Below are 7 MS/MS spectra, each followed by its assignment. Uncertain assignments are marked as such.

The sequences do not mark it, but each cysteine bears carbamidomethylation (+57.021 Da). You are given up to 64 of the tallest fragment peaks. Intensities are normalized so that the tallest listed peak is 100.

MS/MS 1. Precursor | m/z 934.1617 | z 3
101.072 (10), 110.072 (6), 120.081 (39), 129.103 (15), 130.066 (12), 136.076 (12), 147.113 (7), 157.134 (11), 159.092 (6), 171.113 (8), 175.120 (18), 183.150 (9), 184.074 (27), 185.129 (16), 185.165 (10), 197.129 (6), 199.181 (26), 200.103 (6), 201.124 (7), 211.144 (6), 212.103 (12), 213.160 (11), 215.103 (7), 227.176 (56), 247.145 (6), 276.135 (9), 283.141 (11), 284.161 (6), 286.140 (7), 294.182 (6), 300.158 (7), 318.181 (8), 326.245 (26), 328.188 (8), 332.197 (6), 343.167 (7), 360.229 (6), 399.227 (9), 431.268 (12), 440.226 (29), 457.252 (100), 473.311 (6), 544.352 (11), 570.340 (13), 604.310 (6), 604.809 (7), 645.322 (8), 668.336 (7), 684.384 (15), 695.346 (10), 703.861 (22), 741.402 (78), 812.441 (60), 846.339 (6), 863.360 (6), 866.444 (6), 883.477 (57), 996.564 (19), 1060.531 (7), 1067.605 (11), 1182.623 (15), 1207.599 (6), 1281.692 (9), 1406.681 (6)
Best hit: ILVFASGNGSNFQALVDALAAGNIPNAR
How sure: 0.99
Modifications: none | Matched intensity: 80% | From protein: Phosphoribosylglycinamide formyltransferase (ad-9, Q7SD96) | Species: Neurospora crassa
Ions assigned: 101.072 (Imm-Q) | 120.081 (Imm-F) | 157.134 (int(AL-CO)) | 175.120 (y(1)) | 183.150 (int(IP-CO)) | 185.129 (int(AL)) | 185.165 (int(LV-CO)) | 199.181 (a(2)) | 200.103 (int(QA)) | 211.144 (int(IP)) | 212.103 (int(PN)) | 213.160 (int(LV)) | 215.103 (int(VD)) | 227.176 (b(2)) | 247.145 (int(VF)) | 276.135 (int(FQ)) | 283.141 (int(PNA)) | 286.140 (int(VDA)) | 300.158 (int(DAL)) | 318.181 (int(VFA)) | 326.245 (b(3)) | 328.188 (int(LVD)) | 343.167 (y(3)-NH3) | 360.229 (int(LVF)) | 399.227 (int(ALVD)) | 431.268 (int(LVFA)) | 440.226 (y(4)-NH3) | 457.252 (y(4)) | 473.311 (b(4)) | 544.352 (b(5)) | 570.340 (y(5)) | 684.384 (y(6)) | 741.402 (y(7)) | 812.441 (y(8)) | 866.444 (y(9)-NH3) | 883.477 (y(9)) | 996.564 (y(10)) | 1060.531 (b(11)) | 1067.605 (y(11)) | 1182.623 (y(12)) | 1207.599 (b(12)) | 1281.692 (y(13))

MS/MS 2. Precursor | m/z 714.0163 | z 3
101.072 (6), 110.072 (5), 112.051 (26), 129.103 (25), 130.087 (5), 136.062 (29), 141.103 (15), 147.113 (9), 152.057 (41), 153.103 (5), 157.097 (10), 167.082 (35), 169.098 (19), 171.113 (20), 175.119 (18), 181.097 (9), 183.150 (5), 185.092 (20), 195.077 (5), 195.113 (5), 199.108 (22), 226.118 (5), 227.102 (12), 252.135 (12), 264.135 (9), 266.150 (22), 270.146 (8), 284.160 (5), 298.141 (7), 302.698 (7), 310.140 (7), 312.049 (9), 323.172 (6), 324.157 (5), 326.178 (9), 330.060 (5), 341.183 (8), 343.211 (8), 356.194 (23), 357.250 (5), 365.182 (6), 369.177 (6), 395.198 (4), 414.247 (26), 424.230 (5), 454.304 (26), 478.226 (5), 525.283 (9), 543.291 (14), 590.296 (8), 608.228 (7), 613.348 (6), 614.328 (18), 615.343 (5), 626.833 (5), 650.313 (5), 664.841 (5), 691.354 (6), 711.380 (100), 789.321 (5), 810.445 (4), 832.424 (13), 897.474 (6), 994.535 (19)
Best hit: VTTPEPATAPT(ph)PSVPAEAPAR
How sure: 0.40
Other contenders: VTT(ph)PEPATAPTPSVPAEAPAR 0.25; VTTPEPAT(ph)APTPSVPAEAPAR 0.15; VT(ph)TPEPATAPTPSVPAEAPAR 0.10
These differ only in where the modification sits.
From protein: Exocyst complex component Sec3 (NCU09869, V5IM27) | Species: Neurospora crassa
Ions assigned (top candidate): 175.119 (y(1)) | 252.135 (int(PAT-H2O)) | 270.146 (int(PAT)) | 284.160 (b(3)-H2O) | 298.141 (int(EPA)) | 324.157 (int(PEP)) | 341.183 (int(PATA)) | 343.211 (y(3)) | 356.194 (y(7) 2+) | 369.177 (int(PAEA)) | 414.247 (y(4)) | 525.283 (y(5)-H2O) | 543.291 (y(5)) | 614.328 (y(6)) | 711.380 (y(7)) | 810.445 (y(8)) | 897.474 (y(9)) | 994.535 (y(10))

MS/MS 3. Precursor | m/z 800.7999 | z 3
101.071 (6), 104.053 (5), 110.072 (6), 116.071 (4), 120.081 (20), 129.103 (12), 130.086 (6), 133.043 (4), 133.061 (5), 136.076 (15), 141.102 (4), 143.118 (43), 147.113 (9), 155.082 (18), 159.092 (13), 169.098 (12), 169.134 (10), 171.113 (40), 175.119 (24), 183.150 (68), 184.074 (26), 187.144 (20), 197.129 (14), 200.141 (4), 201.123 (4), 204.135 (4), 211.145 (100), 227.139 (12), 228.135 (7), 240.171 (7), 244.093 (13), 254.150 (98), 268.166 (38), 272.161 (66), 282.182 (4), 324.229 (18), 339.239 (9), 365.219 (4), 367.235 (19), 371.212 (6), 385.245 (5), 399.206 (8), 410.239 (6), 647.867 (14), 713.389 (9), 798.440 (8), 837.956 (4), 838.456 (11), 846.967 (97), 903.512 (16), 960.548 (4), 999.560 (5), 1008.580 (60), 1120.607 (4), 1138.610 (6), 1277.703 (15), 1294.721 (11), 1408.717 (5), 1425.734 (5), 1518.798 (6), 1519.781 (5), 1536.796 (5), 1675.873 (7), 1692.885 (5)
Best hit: GITIPIIPGIMPIATYASFIRR
How sure: 0.90
Modifications: none | Matched intensity: 75% | From protein: Methylenetetrahydrofolate reductase 1 (NCU07690, Q7S830) | Species: Neurospora crassa
Ions assigned: 104.053 (Imm-M) | 120.081 (Imm-F) | 136.076 (Imm-Y) | 143.118 (a(2)) | 155.082 (int(PG)) | 171.113 (b(2)) | 175.119 (y(1)) | 183.150 (int(IP-CO)) | 211.145 (int(IP)) | 254.150 (b(3)-H2O) | 268.166 (int(IPG)) | 272.161 (b(3)) | 282.182 (int(PIA)) | 324.229 (int(IPI)) | 367.235 (b(4)-H2O) | 385.245 (b(4)) | 399.206 (int(PGIM)) | 647.867 (y(11) 2+) | 713.389 (y(12) 2+) | 798.440 (y(14) 2+) | 837.956 (y(15)-H2O 2+) | 838.456 (y(15)-NH3 2+) | 846.967 (y(15) 2+) | 903.512 (y(16) 2+) | 1008.580 (y(18) 2+) | 1277.703 (y(11)-NH3) | 1294.721 (y(11))

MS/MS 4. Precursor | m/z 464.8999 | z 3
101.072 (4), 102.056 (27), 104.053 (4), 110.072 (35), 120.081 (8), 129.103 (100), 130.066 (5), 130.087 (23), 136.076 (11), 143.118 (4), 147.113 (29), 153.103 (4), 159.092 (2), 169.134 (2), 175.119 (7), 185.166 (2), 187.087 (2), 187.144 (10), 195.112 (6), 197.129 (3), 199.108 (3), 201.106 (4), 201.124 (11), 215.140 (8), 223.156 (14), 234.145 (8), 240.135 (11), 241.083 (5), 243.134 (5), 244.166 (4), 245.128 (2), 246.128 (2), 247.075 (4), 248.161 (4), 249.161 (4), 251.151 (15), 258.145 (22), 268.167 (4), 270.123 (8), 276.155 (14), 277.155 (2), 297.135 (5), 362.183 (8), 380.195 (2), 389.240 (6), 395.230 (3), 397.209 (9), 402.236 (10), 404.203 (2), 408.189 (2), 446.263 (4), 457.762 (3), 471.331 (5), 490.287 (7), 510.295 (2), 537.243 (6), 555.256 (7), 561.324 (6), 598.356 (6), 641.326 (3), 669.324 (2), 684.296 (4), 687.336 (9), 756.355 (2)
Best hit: HLEEKDMLYSK
How sure: 0.99
Modifications: none | Matched intensity: 53% | From protein: Eukaryotic translation initiation factor 5B (NCU05270, Q7S829) | Species: Neurospora crassa
Ions assigned: 102.056 (Imm-E) | 104.053 (Imm-M) | 110.072 (Imm-H) | 129.103 (y(1)-H2O) | 130.087 (y(1)-NH3) | 136.076 (Imm-Y) | 147.113 (y(1)) | 199.108 (y(3) 2+) | 223.156 (a(2)) | 234.145 (y(2)) | 251.151 (b(2)) | 362.183 (b(3)-H2O) | 380.195 (b(3)) | 397.209 (y(3)) | 510.295 (y(4)) | 756.355 (y(6))

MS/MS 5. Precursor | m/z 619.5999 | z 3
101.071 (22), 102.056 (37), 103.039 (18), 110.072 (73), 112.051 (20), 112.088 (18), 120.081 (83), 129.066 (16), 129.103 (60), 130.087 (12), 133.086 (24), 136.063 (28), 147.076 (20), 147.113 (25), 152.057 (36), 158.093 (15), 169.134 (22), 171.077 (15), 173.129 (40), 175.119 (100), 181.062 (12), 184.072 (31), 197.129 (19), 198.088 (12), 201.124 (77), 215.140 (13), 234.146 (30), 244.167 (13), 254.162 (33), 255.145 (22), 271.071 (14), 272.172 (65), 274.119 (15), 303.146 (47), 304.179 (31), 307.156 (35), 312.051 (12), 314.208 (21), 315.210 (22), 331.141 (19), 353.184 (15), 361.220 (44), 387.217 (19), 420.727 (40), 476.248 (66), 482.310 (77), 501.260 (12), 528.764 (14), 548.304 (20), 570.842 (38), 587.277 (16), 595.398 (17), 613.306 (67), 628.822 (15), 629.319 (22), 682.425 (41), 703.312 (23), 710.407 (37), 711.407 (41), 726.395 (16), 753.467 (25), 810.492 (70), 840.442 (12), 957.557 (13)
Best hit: RFT(ph)NSDSENLHDSVR
How sure: 0.70
Other contenders: RFTNS(ph)DSENLHDSVR 0.25
These differ only in where the modification sits.
From protein: Myosin type-2 heavy chain 2 (myo2, Q7SF97) | Species: Neurospora crassa
Ions assigned (top candidate): 102.056 (Imm-E) | 110.072 (Imm-H) | 112.088 (Imm-R-NH3) | 120.081 (Imm-F) | 158.093 (y(1)-NH3) | 175.119 (y(1)) | 304.179 (b(2)) | 307.156 (y(5) 2+) | 361.220 (y(3)) | 387.217 (b(3)-H3PO4) | 420.727 (y(7) 2+) | 476.248 (y(4)) | 501.260 (b(4)-H3PO4) | 528.764 (y(9) 2+) | 613.306 (y(5)) | 703.312 (b(6)-H3PO4) | 726.395 (y(6)) | 840.442 (y(7))

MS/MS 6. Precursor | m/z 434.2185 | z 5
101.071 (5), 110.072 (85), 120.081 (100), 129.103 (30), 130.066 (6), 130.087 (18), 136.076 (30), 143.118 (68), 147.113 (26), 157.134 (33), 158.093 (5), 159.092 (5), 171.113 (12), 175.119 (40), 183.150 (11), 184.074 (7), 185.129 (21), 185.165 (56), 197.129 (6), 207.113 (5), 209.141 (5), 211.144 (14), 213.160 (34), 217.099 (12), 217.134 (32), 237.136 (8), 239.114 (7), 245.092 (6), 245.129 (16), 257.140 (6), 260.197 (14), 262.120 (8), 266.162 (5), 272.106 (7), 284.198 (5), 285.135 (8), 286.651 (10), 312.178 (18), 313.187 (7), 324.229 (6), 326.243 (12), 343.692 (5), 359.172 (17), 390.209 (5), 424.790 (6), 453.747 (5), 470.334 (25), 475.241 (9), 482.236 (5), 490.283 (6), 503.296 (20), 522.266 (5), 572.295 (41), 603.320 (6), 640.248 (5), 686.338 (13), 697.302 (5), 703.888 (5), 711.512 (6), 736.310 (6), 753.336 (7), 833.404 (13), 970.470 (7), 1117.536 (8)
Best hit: GLPFNPSTHVFHFNPYHR
How sure: 0.99
Modifications: none | Matched intensity: 57% | From protein: Protein phosphatase (NCU00958, Q7SGG4) | Species: Neurospora crassa
Ions assigned: 110.072 (Imm-H) | 120.081 (Imm-F) | 136.076 (Imm-Y) | 143.118 (a(2)) | 158.093 (y(1)-NH3) | 171.113 (b(2)) | 175.119 (y(1)) | 183.150 (int(LP-CO)) | 209.141 (int(HV-CO)) | 211.144 (int(LP)) | 217.134 (int(PF-CO)) | 237.136 (int(HV)) | 239.114 (int(TH)) | 245.129 (int(PF)) | 257.140 (int(FH-CO)) | 262.120 (int(FN)) | 285.135 (int(FH)) | 286.651 (y(4) 2+) | 312.178 (y(2)) | 359.172 (int(PFN)) | 475.241 (y(3)) | 522.266 (int(PSTHV)) | 572.295 (y(4)) | 686.338 (y(5)) | 833.404 (y(6)) | 970.470 (y(7)) | 1117.536 (y(8))

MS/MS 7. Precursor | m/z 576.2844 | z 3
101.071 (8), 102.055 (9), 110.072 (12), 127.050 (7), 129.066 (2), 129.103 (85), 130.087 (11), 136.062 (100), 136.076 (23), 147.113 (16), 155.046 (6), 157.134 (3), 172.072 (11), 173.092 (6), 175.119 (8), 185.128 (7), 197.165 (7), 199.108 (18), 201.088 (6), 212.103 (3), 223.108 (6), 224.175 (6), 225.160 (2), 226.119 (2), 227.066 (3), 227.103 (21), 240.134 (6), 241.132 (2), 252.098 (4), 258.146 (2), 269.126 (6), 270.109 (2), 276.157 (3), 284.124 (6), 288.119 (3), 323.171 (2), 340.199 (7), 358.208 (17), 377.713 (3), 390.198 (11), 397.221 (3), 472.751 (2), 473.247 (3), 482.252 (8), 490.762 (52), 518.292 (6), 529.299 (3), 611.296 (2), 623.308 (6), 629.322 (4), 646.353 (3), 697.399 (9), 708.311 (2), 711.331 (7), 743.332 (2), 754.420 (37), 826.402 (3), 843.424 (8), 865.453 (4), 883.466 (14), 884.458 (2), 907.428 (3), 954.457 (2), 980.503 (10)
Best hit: KLAESYQNM(ox)QKNEK
How sure: 0.90
Modifications: oxidation on M9 | Matched intensity: 30% | From protein: Nascent polypeptide-associated complex subunit beta (npc-2, Q7SDU4) | Species: Neurospora crassa
Ions assigned: 101.071 (Imm-Q) | 102.055 (Imm-E) | 129.103 (y(1)-H2O) | 130.087 (y(1)-NH3) | 136.076 (Imm-Y) | 147.113 (y(1)) | 224.175 (b(2)-H2O) | 225.160 (b(2)-NH3) | 258.146 (y(2)-H2O) | 276.157 (y(2)) | 390.198 (y(3)) | 518.292 (y(4)) | 529.299 (b(5)) | 629.322 (y(5)-NH3) | 646.353 (y(5)) | 743.332 (y(12) 2+) | 907.428 (y(7))

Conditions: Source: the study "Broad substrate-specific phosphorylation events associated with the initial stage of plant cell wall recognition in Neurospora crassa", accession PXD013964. The sample under study is from Neurospora crassa. The digestion used trypsin. The mass spectrometer used for acquisition was Q Exactive.